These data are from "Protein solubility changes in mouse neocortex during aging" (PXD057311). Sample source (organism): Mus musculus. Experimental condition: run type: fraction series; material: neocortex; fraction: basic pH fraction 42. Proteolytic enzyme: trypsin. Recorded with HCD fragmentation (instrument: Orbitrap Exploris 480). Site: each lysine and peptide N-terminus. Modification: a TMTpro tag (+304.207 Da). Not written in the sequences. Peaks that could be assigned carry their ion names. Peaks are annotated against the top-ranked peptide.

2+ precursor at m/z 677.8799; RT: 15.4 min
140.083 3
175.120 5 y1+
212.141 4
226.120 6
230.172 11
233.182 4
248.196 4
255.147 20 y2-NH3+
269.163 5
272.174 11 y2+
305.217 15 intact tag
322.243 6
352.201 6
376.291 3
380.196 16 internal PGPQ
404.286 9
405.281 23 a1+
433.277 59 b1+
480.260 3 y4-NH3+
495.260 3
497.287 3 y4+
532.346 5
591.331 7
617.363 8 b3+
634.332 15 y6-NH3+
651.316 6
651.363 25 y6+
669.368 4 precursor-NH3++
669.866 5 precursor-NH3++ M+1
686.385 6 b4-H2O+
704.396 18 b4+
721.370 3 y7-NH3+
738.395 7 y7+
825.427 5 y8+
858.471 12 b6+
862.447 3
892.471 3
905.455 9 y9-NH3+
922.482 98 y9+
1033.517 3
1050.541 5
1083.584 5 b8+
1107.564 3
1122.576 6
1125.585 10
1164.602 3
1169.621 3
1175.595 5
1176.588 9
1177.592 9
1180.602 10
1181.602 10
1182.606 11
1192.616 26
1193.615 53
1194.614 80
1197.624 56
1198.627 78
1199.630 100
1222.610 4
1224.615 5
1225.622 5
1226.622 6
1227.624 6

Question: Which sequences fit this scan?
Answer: QPSSPGPQPR (99%)

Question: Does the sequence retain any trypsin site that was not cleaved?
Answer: Zero missed sites.

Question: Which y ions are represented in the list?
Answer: y1, y2, y4, y6, y7, y8 and y9.